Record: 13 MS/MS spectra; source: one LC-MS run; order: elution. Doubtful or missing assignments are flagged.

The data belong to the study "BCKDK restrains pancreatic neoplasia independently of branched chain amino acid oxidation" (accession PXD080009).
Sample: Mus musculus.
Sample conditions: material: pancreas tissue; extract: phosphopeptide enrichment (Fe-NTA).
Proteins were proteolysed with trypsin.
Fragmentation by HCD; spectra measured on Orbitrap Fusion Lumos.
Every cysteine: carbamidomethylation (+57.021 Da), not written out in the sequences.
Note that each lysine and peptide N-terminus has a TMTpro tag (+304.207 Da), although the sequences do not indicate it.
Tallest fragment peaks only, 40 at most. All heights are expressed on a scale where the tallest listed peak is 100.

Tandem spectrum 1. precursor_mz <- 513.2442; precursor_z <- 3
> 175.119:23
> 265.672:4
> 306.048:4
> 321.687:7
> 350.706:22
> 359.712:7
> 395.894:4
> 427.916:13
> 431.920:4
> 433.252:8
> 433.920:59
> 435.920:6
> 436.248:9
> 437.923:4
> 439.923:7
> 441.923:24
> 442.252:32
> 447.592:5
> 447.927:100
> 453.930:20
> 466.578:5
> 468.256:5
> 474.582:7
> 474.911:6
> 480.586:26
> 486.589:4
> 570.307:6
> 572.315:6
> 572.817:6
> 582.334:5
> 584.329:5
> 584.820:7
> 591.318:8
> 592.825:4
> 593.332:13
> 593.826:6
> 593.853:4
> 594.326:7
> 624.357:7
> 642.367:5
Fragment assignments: 175.119 = y1 | 642.367 = y5 | 321.687 = y5^2+ | 624.357 = y5-H2O | 265.672 = b2-H3PO4^2+ | 480.586 = p-H3PO4^3+
Peptide: S(ph)RST(ph)PVRDR 0.55; else S(ph)RS(ph)TPVRDR 0.15; else SRS(ph)T(ph)PVRDR 0.15
The fragments leave the site open.

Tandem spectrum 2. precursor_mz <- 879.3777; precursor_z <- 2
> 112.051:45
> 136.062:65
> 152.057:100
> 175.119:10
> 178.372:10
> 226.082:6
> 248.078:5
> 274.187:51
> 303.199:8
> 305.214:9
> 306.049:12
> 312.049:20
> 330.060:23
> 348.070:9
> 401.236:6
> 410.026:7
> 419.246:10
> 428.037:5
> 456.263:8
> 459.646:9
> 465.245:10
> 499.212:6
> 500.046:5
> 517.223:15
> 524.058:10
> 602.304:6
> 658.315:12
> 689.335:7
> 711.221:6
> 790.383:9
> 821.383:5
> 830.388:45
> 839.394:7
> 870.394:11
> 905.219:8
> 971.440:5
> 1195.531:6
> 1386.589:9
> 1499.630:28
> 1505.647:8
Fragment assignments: 175.119 = y1 | 274.187 = y2 | 465.245 = b1 | 602.304 = b2 | 689.335 = b3 | 790.383 = b4 | 658.315 = y6-H3PO4 | 870.394 = y8-H3PO4 | 971.440 = y9-H3PO4 | 1195.531 = y11-H3PO4 | 1386.589 = b10-H3PO4 | 830.388 = p-H3PO4^2+ | 305.214 = intact tag
Peptide: CHSTPDS(ph)AEDVR 0.99
Error: -0.2 ppm; Backbone bonds with an ion: 6 of 11; Residues whose order the peaks leave open: P5-D10

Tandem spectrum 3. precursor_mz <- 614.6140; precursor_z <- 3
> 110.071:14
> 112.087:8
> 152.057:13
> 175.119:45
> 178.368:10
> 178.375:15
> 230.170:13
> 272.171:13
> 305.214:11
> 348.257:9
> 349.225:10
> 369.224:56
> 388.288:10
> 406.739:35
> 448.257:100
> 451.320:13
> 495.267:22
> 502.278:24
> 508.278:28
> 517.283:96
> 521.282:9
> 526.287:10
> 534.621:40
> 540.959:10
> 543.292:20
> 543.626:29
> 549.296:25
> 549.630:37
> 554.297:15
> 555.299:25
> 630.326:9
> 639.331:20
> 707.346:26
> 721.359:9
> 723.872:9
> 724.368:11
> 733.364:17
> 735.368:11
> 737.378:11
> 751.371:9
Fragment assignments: 175.119 = y1 | 272.171 = y2 | 369.224 = y3 | 349.225 = b3^2+ | 406.739 = b4^2+ | 751.371 = y7-H3PO4 | 448.257 = b5-H3PO4^2+ | 554.297 = b7-H3PO4^2+ | 110.071 = immonium H | 112.087 = immonium R-NH3 | 305.214 = intact tag
Peptide: VRHDT(ph)PDTS(ph)PPR 0.90; else VRHDT(ph)PDT(ph)SPPR 0.05
The fragments leave the site open.
Error: +0.4 ppm; Backbone bonds with an ion: 5 of 11; Residues whose order the peaks leave open: V1-H3, T5-S9

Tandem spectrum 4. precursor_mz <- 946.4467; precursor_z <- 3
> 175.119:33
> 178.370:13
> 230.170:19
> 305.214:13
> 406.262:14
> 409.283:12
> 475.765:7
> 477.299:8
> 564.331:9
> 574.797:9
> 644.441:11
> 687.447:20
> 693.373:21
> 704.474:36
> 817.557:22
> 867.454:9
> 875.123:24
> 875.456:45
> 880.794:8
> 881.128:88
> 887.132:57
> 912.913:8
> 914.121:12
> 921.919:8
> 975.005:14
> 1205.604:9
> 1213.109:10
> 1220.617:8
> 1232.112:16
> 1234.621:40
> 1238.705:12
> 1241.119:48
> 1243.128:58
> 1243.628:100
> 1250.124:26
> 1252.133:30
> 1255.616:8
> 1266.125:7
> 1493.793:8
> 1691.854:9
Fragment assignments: 175.119 = y1 | 704.474 = y3 | 817.557 = y4 | 409.283 = y4^2+ | 1238.705 = y7 | 406.262 = b1 | 477.299 = b2 | 564.331 = b3 | 693.373 = b4 | 475.765 = b6^2+ | 687.447 = y3-NH3 | 1493.793 = y10-H3PO4 | 574.797 = b8-H3PO4^2+ | 1205.604 = b9-H3PO4 | 305.214 = intact tag
Peptide: TASETRS(ph)EGS(ph)EYEEIPKR 0.85; else TASET(ph)RSEGS(ph)EYEEIPKR 0.10
The fragments leave the site open.
Error: +0.1 ppm; Backbone bonds with an ion: 9 of 17; Residues whose order the peaks leave open: T5-R6, S7-E11, Y12-E14, P16-K17

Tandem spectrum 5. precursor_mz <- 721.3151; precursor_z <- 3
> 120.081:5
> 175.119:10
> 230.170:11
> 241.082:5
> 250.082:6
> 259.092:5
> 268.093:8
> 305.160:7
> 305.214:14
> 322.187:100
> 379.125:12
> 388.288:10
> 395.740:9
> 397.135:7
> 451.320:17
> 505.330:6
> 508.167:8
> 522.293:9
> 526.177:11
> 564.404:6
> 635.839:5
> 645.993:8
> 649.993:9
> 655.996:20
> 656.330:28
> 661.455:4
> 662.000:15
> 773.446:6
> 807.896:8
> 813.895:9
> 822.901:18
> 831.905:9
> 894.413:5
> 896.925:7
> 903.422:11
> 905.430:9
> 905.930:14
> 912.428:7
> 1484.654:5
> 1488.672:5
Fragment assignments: 175.119 = y1 | 322.187 = y2 | 505.330 = b2 | 395.740 = b4^2+ | 305.160 = y2-NH3 | 773.446 = b4-NH3 | 522.293 = b7-H3PO4^2+ | 120.081 = immonium F | 305.214 = intact tag
Peptide: SLERPSS(ph)SAS(ph)MAGDFR 0.30; else SLERPSS(ph)S(ph)ASMAGDFR 0.25; else SLERPS(ph)SSAS(ph)MAGDFR 0.15; else SLERPS(ph)SS(ph)ASMAGDFR 0.10
The fragments leave the site open.

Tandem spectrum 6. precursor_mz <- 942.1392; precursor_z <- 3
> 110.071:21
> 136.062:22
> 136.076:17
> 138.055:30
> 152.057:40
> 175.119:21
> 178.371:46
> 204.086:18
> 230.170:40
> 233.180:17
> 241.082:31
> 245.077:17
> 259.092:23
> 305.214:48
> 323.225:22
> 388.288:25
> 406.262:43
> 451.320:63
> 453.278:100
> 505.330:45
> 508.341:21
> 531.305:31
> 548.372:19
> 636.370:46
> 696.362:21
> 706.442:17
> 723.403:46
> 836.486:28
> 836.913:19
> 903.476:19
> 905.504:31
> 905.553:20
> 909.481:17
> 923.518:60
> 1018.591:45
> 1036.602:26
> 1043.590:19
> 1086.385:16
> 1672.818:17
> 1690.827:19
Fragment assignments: 175.119 = y1 | 905.553 = y6 | 453.278 = y6^2+ | 406.262 = b1 | 505.330 = b2 | 636.370 = b3 | 723.403 = b4 | 836.486 = b5 | 923.518 = b6 | 1036.602 = b7 | 531.305 = y8-H3PO4^2+ | 696.362 = y12-H3PO4^2+ | 1690.827 = y15-H3PO4 | 905.504 = b6-H2O | 1018.591 = b7-H2O | 909.481 = p-H3PO4^3+ | 305.214 = intact tag
Peptide: TVMSLSLPSDGTGDSS(ph)PGSGKR 0.80; else TVMSLSLPSDGTGDS(ph)SPGSGKR 0.20
The fragments leave the site open.

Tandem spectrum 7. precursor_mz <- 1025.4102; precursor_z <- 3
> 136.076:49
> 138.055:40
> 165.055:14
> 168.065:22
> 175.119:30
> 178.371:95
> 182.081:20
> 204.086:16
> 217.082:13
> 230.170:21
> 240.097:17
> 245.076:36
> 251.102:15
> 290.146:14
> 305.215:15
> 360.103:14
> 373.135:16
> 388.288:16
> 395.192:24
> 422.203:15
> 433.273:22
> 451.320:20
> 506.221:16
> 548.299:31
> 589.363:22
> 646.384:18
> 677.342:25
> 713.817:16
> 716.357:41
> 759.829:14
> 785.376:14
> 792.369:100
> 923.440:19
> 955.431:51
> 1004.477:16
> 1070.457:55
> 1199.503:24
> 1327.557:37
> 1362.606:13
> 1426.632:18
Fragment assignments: 175.119 = y1 | 290.146 = y2 | 506.221 = y4 | 716.357 = y6 | 589.363 = b3 | 646.384 = b4 | 1199.503 = b8 | 785.376 = y7-H3PO4 | 1004.477 = b7-H3PO4 | 136.076 = immonium Y | 305.215 = intact tag
Peptide: GLNGCES(ph)PDADDYFEHS(ph)PLSEDR 0.85
Error: +2.5 ppm; Backbone bonds with an ion: 7 of 22; Residues whose order the peaks leave open: G1-N3, C5-P8, D9-S17, P18-L19, S20-E21

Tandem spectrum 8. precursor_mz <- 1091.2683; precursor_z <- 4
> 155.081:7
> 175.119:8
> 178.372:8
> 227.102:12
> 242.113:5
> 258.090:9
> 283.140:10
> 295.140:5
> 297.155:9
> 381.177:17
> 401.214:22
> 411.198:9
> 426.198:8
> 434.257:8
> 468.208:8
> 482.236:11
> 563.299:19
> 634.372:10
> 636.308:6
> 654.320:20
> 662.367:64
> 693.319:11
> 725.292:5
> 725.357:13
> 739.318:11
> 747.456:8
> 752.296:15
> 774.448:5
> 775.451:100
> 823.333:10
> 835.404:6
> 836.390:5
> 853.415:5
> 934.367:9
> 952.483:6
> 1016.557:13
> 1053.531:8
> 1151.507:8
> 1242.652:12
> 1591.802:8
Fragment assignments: 175.119 = y1 | 401.214 = y3 | 752.296 = y6 | 823.333 = y7 | 1151.507 = y10 | 434.257 = b1 | 563.299 = b2 | 662.367 = b3 | 775.451 = b4 | 1016.557 = b7 | 1242.652 = b9 | 654.320 = y6-H3PO4 | 725.357 = y7-H3PO4 | 853.415 = y8-H3PO4 | 934.367 = y8-NH3 | 952.483 = y9-H3PO4 | 1053.531 = y10-H3PO4 | 1591.802 = y15-H3PO4 | 836.390 = y15-H2O^2+ | 634.372 = a3 | 747.456 = a4 | 155.081 = int PG | 227.102 = int PE | 242.113 = int PGS | 258.090 = int PC | 283.140 = int PGQ | 297.155 = int QAP | 381.177 = int PGPE | 411.198 = int PGQQ | 426.198 = int PAQE | 468.208 = int PGSPE | 482.236 = int PGQQA
Peptide: EEVIPGSPEPCPGQQAPGPEPSQPAQELTVQAPSS(ph)PER 0.75; else EEVIPGSPEPCPGQQAPGPEPSQPAQELTVQAPS(ph)SPER 0.15
The fragments leave the site open.

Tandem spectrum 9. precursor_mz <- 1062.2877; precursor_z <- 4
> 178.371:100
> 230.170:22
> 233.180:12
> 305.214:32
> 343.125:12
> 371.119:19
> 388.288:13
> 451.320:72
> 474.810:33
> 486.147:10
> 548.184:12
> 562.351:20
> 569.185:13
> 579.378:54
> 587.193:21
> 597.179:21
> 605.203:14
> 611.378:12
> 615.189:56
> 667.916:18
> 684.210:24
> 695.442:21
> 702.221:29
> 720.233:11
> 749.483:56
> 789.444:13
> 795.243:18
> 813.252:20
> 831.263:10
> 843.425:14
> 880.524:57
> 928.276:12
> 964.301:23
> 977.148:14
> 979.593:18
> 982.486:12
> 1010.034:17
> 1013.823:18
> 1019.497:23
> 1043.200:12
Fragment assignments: 451.320 = y1 | 579.378 = y2 | 749.483 = y4 | 880.524 = y5 | 979.593 = y6 | 789.444 = b4 | 611.378 = b5^2+ | 667.916 = b6^2+ | 562.351 = y2-NH3 | 1010.034 = b12-H3PO4^2+ | 305.214 = intact tag
Peptide: QLQDKLNES(ph)DEQHQENEGTNQLVMGIQK 0.80; else QLQDKLNESDEQHQENEGT(ph)NQLVMGIQK 0.05
The fragments leave the site open.

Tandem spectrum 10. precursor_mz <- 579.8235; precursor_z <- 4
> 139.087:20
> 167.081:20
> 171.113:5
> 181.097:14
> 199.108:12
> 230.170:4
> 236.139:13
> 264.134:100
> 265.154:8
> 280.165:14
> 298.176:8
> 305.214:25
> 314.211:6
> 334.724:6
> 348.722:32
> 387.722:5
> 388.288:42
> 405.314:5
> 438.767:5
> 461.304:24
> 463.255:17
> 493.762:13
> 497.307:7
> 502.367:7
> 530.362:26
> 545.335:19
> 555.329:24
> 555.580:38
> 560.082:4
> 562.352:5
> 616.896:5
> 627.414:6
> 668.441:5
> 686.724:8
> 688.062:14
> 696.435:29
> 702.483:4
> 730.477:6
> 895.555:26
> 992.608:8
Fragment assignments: 387.722 = y6^2+ | 493.762 = y8^2+ | 616.896 = b6-H3PO4^2+ | 555.329 = p-H3PO4^4+ | 305.214 = intact tag | 555.580 = p-H3PO4^4+ isotope
Peptide: KEILAS(ph)PDRLWGSR 0.60

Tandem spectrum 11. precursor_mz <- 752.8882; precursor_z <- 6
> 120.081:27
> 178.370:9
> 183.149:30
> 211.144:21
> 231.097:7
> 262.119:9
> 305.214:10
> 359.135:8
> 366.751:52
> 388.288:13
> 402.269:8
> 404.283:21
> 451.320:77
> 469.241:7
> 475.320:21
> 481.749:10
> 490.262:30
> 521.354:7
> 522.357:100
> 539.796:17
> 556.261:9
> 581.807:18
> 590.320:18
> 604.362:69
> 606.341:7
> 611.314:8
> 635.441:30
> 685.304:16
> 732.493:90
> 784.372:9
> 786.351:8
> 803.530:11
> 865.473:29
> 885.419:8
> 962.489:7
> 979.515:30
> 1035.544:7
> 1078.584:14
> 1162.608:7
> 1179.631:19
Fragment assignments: 451.320 = y1 | 522.357 = y2 | 635.441 = y3 | 732.493 = y4 | 366.751 = y4^2+ | 803.530 = y5 | 402.269 = y5^2+ | 404.283 = b1 | 475.320 = b2 | 604.362 = b3 | 865.473 = b5 | 979.515 = b6 | 1078.584 = b7 | 1179.631 = b8 | 962.489 = b6-NH3 | 1162.608 = b8-NH3 | 183.149 = int PL-CO | 211.144 = int PL | 231.097 = int ET | 262.119 = int FN | 556.261 = int PLSEE | 685.304 = int PLSEEE | 120.081 = immonium F | 305.214 = intact tag
Peptide: VAEFNNVTPLSEEEVTSVKDMS(ph)PSAETEAPLAK 0.45; else VAEFNNVTPLSEEEVTSVKDMSPSAET(ph)EAPLAK 0.10; else VAEFNNVTPLSEEEVTSVKDMSPS(ph)AETEAPLAK 0.10; else VAEFNNVTPLS(ph)EEEVTSVKDMSPSAETEAPLAK 0.10
The fragments leave the site open.

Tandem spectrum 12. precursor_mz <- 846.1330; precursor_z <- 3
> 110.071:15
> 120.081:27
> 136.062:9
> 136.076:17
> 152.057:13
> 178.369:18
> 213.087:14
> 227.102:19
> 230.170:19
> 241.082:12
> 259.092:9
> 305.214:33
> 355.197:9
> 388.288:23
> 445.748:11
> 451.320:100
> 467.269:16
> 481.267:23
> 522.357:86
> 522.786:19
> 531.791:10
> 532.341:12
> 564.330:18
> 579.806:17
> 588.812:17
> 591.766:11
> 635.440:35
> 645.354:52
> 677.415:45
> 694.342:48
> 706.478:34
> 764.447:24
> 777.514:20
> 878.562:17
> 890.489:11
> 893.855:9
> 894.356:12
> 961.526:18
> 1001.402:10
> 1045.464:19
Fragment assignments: 451.320 = y1 | 522.357 = y2 | 635.440 = y3 | 706.478 = y4 | 777.514 = y5 | 878.562 = y6 | 564.330 = b3 | 677.415 = b4 | 764.447 = b5 | 890.489 = b7-H3PO4 | 961.526 = b8-H3PO4 | 305.214 = intact tag
Peptide: SATISGS(ph)ATNLASLTAALAK 0.95
Error: -1.4 ppm; Backbone bonds with an ion: 9 of 19; Residues whose order the peaks leave open: S1-T3, G6-L14

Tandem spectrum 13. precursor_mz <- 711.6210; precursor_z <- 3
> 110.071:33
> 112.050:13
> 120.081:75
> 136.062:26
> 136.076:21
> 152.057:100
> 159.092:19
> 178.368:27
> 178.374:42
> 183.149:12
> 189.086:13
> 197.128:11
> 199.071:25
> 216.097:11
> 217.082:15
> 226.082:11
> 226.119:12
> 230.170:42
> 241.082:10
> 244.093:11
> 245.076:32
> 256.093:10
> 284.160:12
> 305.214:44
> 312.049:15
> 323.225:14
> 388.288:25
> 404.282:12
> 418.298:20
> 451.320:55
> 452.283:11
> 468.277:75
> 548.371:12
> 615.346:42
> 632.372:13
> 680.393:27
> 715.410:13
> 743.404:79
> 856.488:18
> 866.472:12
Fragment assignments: 468.277 = b1 | 615.346 = b2 | 743.404 = b3 | 856.488 = b4 | 245.076 = y2-H2O | 715.410 = a3 | 120.081 = immonium F | 136.076 = immonium Y | 305.214 = intact tag
Peptide: YFQIS(ph)QDEDGSESED 0.35; else YFQISQDEDGSES(ph)ED 0.25; else YFQISQDEDGS(ph)ESED 0.25
The fragments leave the site open.